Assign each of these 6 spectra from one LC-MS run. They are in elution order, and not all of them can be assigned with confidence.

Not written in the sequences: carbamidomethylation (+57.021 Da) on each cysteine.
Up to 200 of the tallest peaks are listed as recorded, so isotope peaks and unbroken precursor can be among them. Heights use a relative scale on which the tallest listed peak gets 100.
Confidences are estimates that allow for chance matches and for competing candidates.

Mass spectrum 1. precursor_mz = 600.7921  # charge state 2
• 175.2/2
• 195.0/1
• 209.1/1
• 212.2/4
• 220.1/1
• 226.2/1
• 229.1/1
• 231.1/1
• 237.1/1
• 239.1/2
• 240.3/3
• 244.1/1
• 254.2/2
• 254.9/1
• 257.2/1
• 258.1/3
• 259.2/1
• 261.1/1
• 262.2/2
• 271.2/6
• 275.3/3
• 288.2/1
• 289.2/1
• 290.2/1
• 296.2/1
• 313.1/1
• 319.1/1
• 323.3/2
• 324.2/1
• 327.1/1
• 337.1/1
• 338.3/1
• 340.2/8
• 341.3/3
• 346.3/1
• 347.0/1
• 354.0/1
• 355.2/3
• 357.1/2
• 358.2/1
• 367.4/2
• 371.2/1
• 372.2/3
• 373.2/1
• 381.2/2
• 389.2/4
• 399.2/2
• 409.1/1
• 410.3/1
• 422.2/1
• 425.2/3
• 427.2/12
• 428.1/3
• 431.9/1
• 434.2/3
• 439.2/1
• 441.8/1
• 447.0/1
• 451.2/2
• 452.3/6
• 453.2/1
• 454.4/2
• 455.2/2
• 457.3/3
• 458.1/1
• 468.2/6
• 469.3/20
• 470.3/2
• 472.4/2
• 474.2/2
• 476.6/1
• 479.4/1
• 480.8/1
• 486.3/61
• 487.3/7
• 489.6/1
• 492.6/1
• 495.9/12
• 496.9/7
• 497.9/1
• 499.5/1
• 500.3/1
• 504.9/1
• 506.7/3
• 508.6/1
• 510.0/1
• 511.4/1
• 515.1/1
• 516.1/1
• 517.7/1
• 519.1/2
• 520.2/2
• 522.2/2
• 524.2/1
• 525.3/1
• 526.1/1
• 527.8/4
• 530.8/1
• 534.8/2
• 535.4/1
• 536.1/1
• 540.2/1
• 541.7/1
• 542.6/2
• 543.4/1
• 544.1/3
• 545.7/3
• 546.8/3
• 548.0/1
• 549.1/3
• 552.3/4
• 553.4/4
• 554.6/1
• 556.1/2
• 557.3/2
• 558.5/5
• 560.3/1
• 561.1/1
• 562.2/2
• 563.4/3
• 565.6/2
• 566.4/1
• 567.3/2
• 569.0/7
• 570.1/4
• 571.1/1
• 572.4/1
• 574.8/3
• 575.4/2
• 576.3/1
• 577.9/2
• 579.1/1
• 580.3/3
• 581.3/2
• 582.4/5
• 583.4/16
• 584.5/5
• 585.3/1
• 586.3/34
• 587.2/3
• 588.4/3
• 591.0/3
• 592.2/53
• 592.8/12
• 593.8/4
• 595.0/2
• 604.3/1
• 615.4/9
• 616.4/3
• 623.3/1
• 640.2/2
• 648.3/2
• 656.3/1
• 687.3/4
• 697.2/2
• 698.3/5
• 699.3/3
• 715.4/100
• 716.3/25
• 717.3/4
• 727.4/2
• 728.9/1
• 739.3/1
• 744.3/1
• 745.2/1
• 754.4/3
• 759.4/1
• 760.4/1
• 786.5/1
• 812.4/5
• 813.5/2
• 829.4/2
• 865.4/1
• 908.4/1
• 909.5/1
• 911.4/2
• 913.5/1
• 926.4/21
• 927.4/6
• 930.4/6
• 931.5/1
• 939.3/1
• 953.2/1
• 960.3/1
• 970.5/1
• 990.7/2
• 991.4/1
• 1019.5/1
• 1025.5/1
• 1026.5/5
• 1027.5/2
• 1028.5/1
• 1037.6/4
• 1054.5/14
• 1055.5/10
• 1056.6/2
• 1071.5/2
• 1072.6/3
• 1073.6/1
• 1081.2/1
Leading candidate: NRWEEPNQK [very high, 98%]
Modified residues: none | Share of listed intensity explained: 55% | Backbone bonds with an ion: 7 of 8 | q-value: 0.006 | Protein's organism: Bos taurus | Order not shown by the fragments: N1-R2
Fragment assignments: y2+ = 275.3, y3+ = 389.2, y4+ = 486.3, y5+ = 615.4, y7+ = 930.4, b2+ = 271.2, b3+ = 457.3, b4+ = 586.3, b5+ = 715.4, b6+ = 812.4, b7+ = 926.4, b8+ = 1054.5, y2-NH3+ = 258.1, y3-NH3+ = 372.2, y4-H2O+ = 468.2, y4-NH3+ = 469.3, y6-NH3+ = 727.4, b5-NH3+ = 698.3, a5+ = 687.3, a8+ = 1026.5, prec-H2O++ = 592.2, y4-NH3+ isotope = 470.3, y4+ isotope = 487.3, b4+ isotope = 587.2, y5+ isotope = 616.4, b5+ isotope = 716.3, b6+ isotope = 813.5, b7+ isotope = 927.4, y7+ isotope = 931.5, b8+ isotope = 1055.5

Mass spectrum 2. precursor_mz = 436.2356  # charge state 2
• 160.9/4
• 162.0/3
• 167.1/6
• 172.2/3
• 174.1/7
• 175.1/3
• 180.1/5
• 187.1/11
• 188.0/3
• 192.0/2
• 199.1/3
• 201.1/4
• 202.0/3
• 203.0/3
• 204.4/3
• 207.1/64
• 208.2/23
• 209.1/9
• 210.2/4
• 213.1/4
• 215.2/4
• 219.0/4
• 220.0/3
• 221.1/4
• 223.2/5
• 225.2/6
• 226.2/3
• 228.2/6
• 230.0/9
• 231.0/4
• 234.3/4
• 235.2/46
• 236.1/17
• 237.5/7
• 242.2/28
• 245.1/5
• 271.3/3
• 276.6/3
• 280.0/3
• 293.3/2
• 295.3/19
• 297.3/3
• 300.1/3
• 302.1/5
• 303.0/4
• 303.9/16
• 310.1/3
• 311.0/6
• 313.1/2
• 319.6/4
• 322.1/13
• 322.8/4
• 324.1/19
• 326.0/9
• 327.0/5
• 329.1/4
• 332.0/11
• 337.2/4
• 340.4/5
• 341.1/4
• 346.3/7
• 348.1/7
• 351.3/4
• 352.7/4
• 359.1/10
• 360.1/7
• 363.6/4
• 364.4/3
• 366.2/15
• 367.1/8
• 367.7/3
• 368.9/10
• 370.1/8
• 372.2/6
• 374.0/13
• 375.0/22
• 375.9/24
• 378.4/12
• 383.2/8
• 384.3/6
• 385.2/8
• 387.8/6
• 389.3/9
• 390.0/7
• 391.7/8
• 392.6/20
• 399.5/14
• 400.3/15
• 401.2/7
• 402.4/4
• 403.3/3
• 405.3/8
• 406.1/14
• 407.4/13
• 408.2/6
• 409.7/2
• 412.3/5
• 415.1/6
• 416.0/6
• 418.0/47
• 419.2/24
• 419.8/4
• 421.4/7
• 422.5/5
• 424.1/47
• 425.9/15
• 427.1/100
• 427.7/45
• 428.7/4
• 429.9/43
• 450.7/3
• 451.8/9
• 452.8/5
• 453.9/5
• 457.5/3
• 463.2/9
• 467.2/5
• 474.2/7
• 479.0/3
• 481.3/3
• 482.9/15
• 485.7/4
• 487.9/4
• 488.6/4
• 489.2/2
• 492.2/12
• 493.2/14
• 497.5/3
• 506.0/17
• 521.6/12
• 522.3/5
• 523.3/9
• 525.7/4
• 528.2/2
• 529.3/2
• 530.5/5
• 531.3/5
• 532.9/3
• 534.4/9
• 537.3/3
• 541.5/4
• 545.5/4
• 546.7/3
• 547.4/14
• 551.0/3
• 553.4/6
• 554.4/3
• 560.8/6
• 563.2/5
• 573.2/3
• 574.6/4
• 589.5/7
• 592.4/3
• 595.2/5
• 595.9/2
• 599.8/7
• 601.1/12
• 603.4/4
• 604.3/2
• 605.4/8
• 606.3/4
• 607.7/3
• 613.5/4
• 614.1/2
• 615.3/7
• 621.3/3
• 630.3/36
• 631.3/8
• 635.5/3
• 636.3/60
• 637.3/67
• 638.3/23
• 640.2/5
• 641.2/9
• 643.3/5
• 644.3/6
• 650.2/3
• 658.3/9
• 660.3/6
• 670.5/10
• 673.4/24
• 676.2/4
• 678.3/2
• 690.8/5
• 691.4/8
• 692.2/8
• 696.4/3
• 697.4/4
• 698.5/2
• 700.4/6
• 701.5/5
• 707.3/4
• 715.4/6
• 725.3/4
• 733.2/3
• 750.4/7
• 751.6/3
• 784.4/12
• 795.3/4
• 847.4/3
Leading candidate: unassigned

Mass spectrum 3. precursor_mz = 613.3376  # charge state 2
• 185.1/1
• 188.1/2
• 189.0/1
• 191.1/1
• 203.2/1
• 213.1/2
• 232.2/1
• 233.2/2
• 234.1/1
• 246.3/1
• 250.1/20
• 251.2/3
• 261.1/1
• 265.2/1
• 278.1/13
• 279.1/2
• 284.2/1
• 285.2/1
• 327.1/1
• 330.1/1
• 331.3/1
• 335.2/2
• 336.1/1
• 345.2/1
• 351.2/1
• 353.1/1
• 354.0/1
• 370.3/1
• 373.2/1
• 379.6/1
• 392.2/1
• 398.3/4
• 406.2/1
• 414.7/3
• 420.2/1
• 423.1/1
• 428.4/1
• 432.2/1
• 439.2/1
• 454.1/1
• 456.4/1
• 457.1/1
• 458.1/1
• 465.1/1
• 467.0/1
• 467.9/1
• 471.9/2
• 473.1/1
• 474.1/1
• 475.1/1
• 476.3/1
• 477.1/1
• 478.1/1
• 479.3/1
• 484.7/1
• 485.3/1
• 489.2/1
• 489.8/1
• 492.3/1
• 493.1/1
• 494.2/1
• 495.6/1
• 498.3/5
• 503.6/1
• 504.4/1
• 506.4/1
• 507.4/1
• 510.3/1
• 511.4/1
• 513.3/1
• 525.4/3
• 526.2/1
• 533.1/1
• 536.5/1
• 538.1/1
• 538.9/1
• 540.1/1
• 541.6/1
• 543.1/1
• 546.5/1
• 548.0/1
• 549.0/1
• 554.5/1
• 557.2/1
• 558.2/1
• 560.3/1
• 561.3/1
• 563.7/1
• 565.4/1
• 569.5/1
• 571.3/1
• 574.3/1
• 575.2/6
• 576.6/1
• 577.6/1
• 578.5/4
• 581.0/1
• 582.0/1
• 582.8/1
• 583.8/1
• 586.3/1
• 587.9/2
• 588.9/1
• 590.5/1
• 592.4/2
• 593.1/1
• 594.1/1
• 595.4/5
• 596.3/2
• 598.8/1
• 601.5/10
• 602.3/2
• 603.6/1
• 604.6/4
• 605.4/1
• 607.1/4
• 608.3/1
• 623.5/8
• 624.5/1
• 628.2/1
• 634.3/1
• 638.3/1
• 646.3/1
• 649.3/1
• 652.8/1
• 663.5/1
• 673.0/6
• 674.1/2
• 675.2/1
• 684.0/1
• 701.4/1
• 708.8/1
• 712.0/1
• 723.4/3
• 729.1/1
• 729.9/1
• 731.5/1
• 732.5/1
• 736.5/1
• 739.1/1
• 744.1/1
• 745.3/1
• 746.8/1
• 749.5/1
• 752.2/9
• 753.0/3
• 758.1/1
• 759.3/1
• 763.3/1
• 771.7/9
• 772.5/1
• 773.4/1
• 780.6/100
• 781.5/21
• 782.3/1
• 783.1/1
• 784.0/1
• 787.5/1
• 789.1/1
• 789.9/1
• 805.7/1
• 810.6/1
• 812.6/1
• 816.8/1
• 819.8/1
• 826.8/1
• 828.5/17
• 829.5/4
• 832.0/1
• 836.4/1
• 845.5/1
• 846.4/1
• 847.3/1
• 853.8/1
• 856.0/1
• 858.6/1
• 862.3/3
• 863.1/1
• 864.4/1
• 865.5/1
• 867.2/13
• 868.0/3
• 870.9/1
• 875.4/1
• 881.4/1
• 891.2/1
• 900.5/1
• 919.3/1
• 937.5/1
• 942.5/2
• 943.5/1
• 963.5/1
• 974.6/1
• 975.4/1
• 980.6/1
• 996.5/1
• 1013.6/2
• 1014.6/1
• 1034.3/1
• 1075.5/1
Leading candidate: VLANPGNSQVAR [high, 90%]
Modified residues: none | Share of listed intensity explained: 11% | Backbone bonds with an ion: 2 of 11 | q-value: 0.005 | Protein's organism: Homo sapiens | Order not shown by the fragments: V1-L2, A3-N4, P5-R12
Fragment assignments: y8+ = 828.5, y8++ = 414.7, y10+ = 1013.6, b2+ = 213.1, b4+ = 398.3, y10-H2O++ = 498.3, prec-H2O++ = 604.6, y8+ isotope = 829.5, y10+ isotope = 1014.6

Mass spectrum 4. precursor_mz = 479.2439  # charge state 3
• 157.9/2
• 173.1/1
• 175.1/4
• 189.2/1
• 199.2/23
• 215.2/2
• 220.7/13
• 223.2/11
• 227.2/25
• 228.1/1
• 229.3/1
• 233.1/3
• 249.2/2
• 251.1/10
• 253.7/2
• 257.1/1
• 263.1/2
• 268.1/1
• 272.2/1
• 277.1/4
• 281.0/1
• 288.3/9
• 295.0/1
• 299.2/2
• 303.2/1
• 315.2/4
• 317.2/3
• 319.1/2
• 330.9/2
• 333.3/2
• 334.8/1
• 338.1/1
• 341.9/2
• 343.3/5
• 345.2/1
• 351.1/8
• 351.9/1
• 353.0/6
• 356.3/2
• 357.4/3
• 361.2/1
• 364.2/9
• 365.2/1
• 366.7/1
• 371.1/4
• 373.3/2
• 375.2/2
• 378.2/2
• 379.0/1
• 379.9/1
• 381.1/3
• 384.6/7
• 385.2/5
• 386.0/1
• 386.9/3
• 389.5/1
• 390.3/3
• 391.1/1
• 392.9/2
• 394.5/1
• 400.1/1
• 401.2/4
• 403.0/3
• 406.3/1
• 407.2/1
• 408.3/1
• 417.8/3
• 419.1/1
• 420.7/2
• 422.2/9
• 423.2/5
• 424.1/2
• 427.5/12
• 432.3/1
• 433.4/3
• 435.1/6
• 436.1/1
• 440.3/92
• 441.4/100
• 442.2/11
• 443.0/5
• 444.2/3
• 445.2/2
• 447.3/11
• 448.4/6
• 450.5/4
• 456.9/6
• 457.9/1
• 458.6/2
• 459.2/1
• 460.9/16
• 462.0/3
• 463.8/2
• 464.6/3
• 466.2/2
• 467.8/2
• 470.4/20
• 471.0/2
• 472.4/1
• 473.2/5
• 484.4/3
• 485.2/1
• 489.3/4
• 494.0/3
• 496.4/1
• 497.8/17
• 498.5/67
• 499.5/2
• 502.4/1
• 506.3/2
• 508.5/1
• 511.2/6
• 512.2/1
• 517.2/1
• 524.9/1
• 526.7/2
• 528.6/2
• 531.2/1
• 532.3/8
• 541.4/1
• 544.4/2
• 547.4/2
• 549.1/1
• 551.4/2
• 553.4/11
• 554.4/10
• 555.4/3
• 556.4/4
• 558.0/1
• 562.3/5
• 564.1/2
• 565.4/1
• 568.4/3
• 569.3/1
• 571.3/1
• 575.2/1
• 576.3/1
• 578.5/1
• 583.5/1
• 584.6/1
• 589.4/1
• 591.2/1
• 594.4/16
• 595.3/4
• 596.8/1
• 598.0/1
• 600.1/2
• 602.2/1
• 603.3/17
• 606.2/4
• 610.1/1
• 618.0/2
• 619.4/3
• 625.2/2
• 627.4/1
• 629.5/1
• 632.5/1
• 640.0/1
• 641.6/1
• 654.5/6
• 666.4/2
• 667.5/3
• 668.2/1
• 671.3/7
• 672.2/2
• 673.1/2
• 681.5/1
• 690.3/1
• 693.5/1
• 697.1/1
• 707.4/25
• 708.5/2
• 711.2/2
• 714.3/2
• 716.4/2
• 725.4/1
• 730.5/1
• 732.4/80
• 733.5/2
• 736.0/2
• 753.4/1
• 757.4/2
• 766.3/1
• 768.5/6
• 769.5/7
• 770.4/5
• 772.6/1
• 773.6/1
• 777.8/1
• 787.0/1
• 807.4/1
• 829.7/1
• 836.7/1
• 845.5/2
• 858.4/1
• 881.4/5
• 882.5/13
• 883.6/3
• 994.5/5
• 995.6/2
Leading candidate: no reliable match

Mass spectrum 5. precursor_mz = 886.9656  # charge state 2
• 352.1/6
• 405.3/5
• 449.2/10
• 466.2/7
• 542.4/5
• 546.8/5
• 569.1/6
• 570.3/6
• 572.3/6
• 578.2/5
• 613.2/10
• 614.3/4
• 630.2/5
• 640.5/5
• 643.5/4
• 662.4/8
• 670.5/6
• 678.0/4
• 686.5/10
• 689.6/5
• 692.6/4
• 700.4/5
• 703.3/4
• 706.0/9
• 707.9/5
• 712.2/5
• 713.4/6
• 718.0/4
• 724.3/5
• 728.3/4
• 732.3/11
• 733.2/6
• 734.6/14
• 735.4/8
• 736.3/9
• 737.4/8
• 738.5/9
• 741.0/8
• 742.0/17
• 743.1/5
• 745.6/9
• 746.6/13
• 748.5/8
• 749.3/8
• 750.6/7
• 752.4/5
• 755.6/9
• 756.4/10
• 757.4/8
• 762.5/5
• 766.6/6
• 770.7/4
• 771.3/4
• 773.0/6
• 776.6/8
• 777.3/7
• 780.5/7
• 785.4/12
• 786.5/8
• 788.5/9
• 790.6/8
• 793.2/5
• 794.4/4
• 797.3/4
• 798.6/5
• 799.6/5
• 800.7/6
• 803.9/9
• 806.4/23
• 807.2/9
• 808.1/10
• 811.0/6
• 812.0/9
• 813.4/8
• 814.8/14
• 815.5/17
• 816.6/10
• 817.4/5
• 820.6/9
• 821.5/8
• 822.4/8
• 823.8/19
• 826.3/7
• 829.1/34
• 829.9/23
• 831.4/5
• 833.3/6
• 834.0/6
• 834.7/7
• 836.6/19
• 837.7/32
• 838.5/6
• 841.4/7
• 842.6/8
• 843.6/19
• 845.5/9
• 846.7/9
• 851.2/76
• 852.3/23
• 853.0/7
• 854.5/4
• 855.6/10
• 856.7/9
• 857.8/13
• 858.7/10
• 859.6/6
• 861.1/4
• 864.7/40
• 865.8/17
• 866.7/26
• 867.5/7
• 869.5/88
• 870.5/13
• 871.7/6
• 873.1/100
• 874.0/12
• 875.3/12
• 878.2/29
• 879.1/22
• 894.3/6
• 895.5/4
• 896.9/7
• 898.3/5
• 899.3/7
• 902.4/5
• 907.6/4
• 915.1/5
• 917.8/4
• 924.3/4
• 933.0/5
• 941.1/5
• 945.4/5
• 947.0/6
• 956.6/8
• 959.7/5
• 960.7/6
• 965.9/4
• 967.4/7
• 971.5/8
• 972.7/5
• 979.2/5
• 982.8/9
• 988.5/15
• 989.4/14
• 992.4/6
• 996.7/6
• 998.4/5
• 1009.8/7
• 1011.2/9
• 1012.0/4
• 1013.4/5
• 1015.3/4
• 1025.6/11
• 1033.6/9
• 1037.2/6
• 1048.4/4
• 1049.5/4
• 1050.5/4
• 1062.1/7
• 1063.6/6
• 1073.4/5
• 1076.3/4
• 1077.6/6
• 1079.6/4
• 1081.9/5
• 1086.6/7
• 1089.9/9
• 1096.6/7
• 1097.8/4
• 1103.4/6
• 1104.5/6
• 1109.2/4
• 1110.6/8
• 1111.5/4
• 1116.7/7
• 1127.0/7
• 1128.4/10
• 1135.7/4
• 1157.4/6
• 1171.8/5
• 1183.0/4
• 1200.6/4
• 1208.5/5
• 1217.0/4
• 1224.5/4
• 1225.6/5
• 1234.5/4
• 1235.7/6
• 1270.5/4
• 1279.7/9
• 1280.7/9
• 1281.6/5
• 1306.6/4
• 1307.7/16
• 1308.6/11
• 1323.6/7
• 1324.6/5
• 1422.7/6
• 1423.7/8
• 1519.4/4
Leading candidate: none found

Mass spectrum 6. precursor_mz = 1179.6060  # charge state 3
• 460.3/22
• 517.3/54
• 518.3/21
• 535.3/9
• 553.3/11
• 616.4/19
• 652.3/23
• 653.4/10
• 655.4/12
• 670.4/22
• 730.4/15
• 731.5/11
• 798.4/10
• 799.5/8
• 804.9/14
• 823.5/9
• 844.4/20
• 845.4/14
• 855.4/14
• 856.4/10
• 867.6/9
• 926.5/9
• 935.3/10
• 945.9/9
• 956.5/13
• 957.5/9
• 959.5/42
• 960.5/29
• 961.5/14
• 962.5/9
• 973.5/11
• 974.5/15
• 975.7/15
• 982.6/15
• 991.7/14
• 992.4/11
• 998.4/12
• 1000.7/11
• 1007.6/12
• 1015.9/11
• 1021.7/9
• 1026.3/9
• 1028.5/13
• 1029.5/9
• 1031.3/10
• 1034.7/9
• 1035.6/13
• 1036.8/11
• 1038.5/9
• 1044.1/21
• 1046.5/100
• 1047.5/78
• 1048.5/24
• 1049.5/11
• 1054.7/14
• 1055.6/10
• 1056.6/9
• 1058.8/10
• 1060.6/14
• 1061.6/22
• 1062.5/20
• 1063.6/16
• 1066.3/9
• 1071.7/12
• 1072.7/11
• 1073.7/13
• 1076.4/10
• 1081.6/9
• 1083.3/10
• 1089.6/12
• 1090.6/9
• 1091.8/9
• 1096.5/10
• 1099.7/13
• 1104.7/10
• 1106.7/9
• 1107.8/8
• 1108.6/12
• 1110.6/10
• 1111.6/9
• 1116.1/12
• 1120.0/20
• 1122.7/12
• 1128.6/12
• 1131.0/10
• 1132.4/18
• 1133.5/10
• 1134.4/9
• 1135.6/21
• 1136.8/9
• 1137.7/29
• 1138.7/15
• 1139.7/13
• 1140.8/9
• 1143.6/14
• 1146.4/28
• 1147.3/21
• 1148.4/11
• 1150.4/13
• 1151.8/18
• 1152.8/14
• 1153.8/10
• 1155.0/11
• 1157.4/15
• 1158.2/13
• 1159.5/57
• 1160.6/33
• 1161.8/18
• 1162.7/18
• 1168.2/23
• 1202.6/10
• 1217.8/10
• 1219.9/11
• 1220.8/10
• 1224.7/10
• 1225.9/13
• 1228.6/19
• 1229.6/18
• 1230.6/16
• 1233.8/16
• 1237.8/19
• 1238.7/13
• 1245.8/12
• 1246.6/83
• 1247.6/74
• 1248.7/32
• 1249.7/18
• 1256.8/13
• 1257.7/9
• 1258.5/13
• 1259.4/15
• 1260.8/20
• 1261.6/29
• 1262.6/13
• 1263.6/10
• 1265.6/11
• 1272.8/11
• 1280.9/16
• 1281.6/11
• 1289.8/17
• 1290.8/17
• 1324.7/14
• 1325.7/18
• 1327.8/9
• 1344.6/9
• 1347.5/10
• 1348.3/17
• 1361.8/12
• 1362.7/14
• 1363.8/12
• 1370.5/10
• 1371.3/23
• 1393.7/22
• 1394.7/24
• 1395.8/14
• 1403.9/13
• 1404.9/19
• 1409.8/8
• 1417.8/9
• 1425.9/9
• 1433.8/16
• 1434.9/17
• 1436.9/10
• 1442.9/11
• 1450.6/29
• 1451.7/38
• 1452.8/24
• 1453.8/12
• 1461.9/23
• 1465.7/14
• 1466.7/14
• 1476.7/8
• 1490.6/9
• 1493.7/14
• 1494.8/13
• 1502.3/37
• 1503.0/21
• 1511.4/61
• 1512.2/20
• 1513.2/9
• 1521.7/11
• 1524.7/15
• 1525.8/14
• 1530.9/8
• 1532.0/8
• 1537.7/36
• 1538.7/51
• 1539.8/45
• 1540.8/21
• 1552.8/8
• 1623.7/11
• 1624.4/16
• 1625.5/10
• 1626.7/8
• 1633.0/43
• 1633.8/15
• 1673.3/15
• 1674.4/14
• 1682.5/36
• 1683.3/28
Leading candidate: no reliable match

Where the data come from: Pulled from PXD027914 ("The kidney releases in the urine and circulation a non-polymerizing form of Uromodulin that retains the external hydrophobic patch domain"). The sample was sourced from Homo sapiens. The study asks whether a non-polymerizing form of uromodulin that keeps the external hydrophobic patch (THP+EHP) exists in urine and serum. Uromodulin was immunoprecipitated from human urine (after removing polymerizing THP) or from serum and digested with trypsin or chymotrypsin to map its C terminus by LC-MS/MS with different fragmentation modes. Sample details: method: Orbitrap Fusion Lumos, trypsin digest, CID. The digest was prepared with trypsin. Fragmentation type: CID. Low-resolution MS/MS; allow 0.5 m/z on fragment masses.